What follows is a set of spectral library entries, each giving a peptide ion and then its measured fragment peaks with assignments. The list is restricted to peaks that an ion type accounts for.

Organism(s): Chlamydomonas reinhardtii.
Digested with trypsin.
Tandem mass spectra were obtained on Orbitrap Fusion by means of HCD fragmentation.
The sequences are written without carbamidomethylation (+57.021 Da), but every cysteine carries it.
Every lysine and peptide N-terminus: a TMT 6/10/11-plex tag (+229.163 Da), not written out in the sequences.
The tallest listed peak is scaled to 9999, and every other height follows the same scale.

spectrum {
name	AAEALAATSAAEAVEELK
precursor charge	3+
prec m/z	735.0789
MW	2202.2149
201.0872 | 1154 int. AE
230.1707 | 1450 whole tag
272.1246 | 810 int. AEA
376.2762 | 7748 y1+
489.3604 | 5263 y2+
572.3237 | 2374 b4+
618.4036 | 4931 y3+
685.4101 | 4653 b5+
729.4378 | 1251 y4-H2O+
747.4471 | 9999 y4+
756.4465 | 5859 b6+
827.4866 | 4858 b7+
846.5154 | 6142 y5+
917.5512 | 4057 y6+
928.5311 | 2333 b8+
997.5519 | 961 b9-H2O+
1015.5602 | 802 b9+
1046.5967 | 2326 y7+
1068.5878 | 1312 b10-H2O+
1086.6036 | 682 b10+
1117.6321 | 1693 y8+
1157.6481 | 623 b11+
}
Assignment confidence: confident, 99%